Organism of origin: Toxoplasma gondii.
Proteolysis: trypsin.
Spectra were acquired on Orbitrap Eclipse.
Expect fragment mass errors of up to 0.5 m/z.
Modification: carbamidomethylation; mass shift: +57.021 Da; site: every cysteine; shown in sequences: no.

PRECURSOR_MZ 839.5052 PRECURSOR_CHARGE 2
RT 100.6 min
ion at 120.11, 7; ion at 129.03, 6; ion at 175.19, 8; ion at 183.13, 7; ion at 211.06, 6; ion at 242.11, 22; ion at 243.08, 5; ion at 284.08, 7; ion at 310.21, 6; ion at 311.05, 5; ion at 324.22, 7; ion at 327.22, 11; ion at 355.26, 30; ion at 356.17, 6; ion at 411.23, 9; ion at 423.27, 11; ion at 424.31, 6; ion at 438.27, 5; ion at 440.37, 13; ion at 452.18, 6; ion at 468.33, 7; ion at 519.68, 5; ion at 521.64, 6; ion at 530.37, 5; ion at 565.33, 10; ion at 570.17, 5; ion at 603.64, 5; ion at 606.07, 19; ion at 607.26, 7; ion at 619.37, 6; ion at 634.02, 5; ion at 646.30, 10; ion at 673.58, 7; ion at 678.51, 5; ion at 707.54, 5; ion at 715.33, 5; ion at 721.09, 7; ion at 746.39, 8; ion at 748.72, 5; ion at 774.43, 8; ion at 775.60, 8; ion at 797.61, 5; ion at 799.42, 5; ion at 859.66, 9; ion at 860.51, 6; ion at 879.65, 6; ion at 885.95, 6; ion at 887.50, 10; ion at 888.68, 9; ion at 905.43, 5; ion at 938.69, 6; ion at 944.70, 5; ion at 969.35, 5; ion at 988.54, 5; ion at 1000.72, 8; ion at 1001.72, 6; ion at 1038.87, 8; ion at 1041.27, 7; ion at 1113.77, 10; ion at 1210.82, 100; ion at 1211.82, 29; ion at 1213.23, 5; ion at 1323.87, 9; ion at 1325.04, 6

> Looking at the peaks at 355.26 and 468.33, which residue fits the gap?
Difference 113.07, in line with leucine or isoleucine (L/I) (residue mass 113.08).

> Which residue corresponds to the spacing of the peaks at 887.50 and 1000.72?
Here the gap is 113.22, a match for leucine or isoleucine (L/I) with its residue mass of 113.08.

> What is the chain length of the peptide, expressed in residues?
17 residues long.

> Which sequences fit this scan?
{"GLALLPLLLQGNAAGTR": "secure"}

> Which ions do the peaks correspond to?
175.19 = y1 | 242.11 = b3 | 327.22 = a4 | 355.26 = b4 | 356.17 = b4 isotope | 440.37 = a5 | 468.33 = b5 | 565.33 = b6 | 606.07 = y12++ | 646.30 = y7 | 678.51 = b7 | 774.43 = y8 | 887.50 = y9 | 1000.72 = y10 | 1001.72 = y10 isotope | 1113.77 = y11 | 1210.82 = y12 | 1211.82 = y12 isotope | 1323.87 = y13 | 1325.04 = y13 isotope

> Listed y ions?
y1, y7, y8, y9, y10, y11, y12 and y13.

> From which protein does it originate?
WD domain, G-beta repeat-containing protein (TGME49_228100, S8EXY8), residues 419 to 435.

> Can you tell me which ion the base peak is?
m/z 1210.82 represents y12, namely the last 12 residues (PLLLQGNAAGTR), charge 1+.